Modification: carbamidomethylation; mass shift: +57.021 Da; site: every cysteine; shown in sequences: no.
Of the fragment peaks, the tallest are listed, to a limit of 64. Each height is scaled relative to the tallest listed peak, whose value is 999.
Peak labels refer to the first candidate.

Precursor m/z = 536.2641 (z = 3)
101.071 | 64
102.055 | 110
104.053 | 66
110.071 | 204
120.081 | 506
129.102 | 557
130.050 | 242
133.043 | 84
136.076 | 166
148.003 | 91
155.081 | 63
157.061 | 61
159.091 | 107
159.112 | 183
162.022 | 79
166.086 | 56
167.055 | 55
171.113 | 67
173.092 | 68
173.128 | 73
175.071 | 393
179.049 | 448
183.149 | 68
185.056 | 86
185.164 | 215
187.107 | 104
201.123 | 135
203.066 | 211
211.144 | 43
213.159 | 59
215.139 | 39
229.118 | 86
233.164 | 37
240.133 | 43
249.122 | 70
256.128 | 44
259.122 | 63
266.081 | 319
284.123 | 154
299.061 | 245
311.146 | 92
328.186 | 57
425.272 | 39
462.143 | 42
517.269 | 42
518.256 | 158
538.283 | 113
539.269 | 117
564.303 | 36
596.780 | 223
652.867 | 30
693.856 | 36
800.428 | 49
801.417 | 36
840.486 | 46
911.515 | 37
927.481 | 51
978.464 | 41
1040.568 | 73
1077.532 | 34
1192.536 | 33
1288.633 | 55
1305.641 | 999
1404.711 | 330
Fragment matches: y1 +C = 179.049; y2 +S = 266.081; y8 = 978.464; y9 +V = 1077.532; y9^2 = 539.269; y10^2 +D = 596.780; y11 +L = 1305.641; y12 +V = 1404.711; b2 +DS = 203.066; y12-H2O^2 = 693.856; b2-H2O = 185.056; b3-H2O = 284.123; a2 = 175.071; internal-SV-CO = 159.112; internal-VL-CO = 185.164; internal-SV = 187.107; internal-LD-CO = 201.123; internal-VL = 213.159; internal-LD = 229.118; internal-VLD = 328.186; imm(E) = 102.055; imm(C(cam)) = 133.043
ID: DSVLDVVRKEAESC
Chance of being right: 99%
Could also be: none found
Calculated monoisotopic mass: 1605.7668 Da
Share of listed intensity explained: 52%
Cleavages seen: 7 of 13
Precursor neutral mass: 1605.770 Da
Order not fixed by the main ion series: D1-S2, V7-E12

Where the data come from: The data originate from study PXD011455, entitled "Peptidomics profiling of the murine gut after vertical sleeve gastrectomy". The sample was obtained from Mus musculus. Sample details: extract: 80% acetonitrile supernatant, HLB solid phase extraction, reduced and alkylated peptides. Protease: none. The data come from Q Exactive.